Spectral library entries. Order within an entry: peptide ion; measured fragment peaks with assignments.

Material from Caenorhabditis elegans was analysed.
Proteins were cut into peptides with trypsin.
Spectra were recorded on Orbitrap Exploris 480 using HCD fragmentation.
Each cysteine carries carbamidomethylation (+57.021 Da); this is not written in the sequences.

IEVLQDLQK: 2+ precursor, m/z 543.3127
1046.591 5; 972.531 32 = y8; 955.507 6 = y8-NH3; 954.524 8 = y8-H2O; 843.487 74 = y7;
826.461 5 = y7-NH3; 745.413 20; 744.421 48 = y6; 727.389 5 = y6-NH3; 698.373 5 = b6;
631.338 29 = y5; 614.313 13 = y5-NH3; 613.329 6 = y5-H2O; 535.273 7; 525.308 11;
507.290 8; 503.280 16 = y4; 497.306 5; 470.255 8 = internal EVLQ; 430.228 24;
413.211 6; 412.216 62; 397.244 13; 395.190 18; 394.207 21;
388.255 10 = y3; 379.231 6; 357.174 19 = internal LQD; 343.196 17; 342.201 17 = b3;
329.182 11; 325.187 6; 312.155 5; 311.170 35; 302.170 15;
301.187 8; 284.160 23; 275.171 12 = y2; 266.148 5; 258.142 11 = y2-NH3;
257.159 7 = y2-H2O; 244.092 5 = internal QD; 243.132 92 = b2; 242.149 21 = internal LQ; 229.118 6 = internal EV;
216.097 20 = internal QD-CO; 215.138 100 = a2; 213.158 5 = internal VL; 201.122 17 = internal EV-CO; 199.179 6;
199.070 5; 198.086 42; 197.127 12; 187.143 37; 185.164 14 = internal VL-CO;
183.148 5; 175.117 10; 173.128 8; 157.133 6; 147.112 22 = y1;
136.074 11; 130.086 10 = y1-NH3; 129.102 19 = y1-H2O; 120.080 22
Probability correct: 0.99

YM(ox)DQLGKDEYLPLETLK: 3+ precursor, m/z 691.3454
1259.526 12 = b10; 1220.635 8 = y10; 1209.566 5; 1105.607 7 = y9; 1096.453 10 = b9;
1063.529 5; 977.559 5; 976.574 9 = y8; 955.487 5; 955.004 4;
922.988 5; 881.463 21 = y15²⁺; 880.982 5; 815.433 5 = y14-NH3²⁺; 813.501 14 = y7;
786.363 5; 760.421 6; 738.363 7; 707.345 5; 706.328 9;
700.578 5; 700.421 100 = y6; 683.417 4; 630.270 6 = b10²⁺; 616.266 14;
603.369 8 = y5; 554.311 5; 554.190 7 = b4; 548.735 6 = b9²⁺; 536.304 6;
490.285 7 = y4; 441.232 8 = internal PLET; 430.194 5 = internal GKDE; 426.134 5 = b3; 423.222 6;
408.142 4 = internal DEY; 391.128 4 = internal M(ox)DQ; 361.243 11 = y3; 350.714 29 = y6²⁺; 340.186 9 = internal PLE;
311.107 9 = b2; 276.190 6; 260.848 4; 249.158 4; 247.108 8 = b2-CH4SO;
244.093 4 = internal DQ; 230.080 38; 219.111 8; 211.143 4 = internal LP; 201.085 4;
186.123 4 = internal GK; 163.164 4; 147.113 9 = y1; 136.075 77 = Imm-Y; 129.101 21 = y1-H2O;
120.081 4
Probability correct: 0.99

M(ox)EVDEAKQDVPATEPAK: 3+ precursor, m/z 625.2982
1649.181 6; 1161.501 6 = b10; 1062.436 8 = b9; 1055.515 8; 927.477 13 = y9;
864.421 5; 812.447 7 = y8; 800.398 6; 799.410 9 = y15²⁺; 796.349 5;
786.352 9; 749.872 11 = y14²⁺; 741.855 4; 713.378 100 = y7; 671.335 5;
637.256 5; 627.251 4; 616.327 9 = y6; 609.260 6; 604.638 8;
603.963 7 = precursor-CH4SO³⁺; 592.314 4 = y11²⁺; 573.778 4; 572.744 5 = b10-NH3²⁺; 572.233 5;
567.263 5; 562.292 21; 558.247 5; 549.259 7; 545.280 7;
535.264 5; 531.721 13 = b9²⁺; 499.724 7; 433.799 4; 399.188 7 = internal PATE;
376.152 12 = b3; 357.193 36 = y7²⁺; 315.201 33 = y3; 310.645 3; 277.083 22 = b2;
259.073 5 = b2-H2O; 249.089 12 = a2; 218.151 4 = y2; 213.086 7 = b2-CH4SO; 200.137 5 = y2-H2O;
187.109 4; 169.097 5 = internal PA; 147.113 13 = y1; 141.102 5 = internal PA-CO; 129.102 42 = y1-H2O
Probability correct: 0.99

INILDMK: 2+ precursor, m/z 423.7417
733.389 100 = y6; 716.359 35 = y6-NH3; 637.272 6; 619.344 64 = y5; 585.369 12;
506.262 52 = y4; 503.701 6; 494.042 5; 456.244 10 = internal NILD; 439.221 7;
393.179 45 = y3; 342.200 28 = internal ILD; 341.214 11 = b3; 309.496 8; 296.195 19;
293.189 15; 281.660 6; 278.152 88 = y2; 271.802 7; 228.133 89 = b2;
211.107 16 = b2-NH3; 200.139 31 = a2; 183.111 32; 175.119 6; 147.113 39 = y1;
131.118 6; 130.238 6; 130.086 9 = y1-NH3; 129.102 21 = y1-H2O; 120.081 26
Probability correct: 0.99

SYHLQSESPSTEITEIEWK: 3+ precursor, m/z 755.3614
1648.631 18; 1346.571 23 = b12; 1048.527 25; 932.408 62 = b8; 918.490 37 = y7;
914.406 30 = b8-H2O; 876.413 19; 845.369 31 = b7; 805.409 100 = y6; 666.832 25 = y11²⁺;
629.299 22 = b5; 575.306 22 = y4; 570.458 15; 501.244 27 = b4; 473.227 18;
388.159 31 = b3; 333.190 45 = y2; 279.399 14; 250.119 18; 231.096 19 = internal TE;
179.630 16; 147.113 18 = y1; 136.075 33 = Imm-Y; 121.454 14
Probability correct: 0.99